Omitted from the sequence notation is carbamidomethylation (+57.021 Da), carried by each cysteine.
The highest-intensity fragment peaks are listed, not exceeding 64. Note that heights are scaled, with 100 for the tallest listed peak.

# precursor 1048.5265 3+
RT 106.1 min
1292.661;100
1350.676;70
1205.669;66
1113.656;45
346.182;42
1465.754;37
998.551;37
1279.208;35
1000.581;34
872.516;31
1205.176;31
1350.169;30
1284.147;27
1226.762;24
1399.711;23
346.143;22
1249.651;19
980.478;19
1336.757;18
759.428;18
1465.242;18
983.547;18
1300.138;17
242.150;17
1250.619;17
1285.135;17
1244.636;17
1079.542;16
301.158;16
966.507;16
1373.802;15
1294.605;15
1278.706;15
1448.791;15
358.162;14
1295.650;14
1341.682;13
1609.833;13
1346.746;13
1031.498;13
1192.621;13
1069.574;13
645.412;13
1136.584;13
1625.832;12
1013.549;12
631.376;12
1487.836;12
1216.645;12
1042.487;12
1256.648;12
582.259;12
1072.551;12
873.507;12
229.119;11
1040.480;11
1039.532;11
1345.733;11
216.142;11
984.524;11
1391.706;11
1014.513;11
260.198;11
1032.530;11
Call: TLMVDPSQEVQENYNFLLQLQEELLK with a sodium ion in place of a proton (+21.982 Da) (unlocalised)
How sure: 0.90
Source protein: FACT complex subunit SPT16 (SUPT16H, Q9Y5B9); Residues: 289-314; Protein's organism: Homo sapiens; Observed mass: 3142.558 Da
Peak annotations: y2 (260.198), MVD internal (346.143), b3 (346.182), y5 (631.376), y6 (759.428), y7 (872.516), y8-NH3 (983.547), y8 (1000.581), y9 (1113.656), y18^2+ (1136.584), y10 (1226.762), y21-NH3^2+ (1284.147), y21^2+ (1292.661), y22^2+ (1350.169), y22^2+ iso1 (1350.676), y11 (1373.802), y23^2+ (1399.711), y24^2+ (1465.242), y24^2+ iso1 (1465.754), y12 (1487.836)

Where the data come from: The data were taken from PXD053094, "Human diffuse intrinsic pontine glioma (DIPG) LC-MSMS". Source organism: Homo sapiens. Sample conditions: material: anti-Flag immunoprecipitate from whole-cell lysate; extract: Flag affinity pull-down, SDS-PAGE gel bands. The protein sample was treated with trypsin for digestion. Peptides were fragmented with HCD and the spectra were recorded on Q Exactive HF.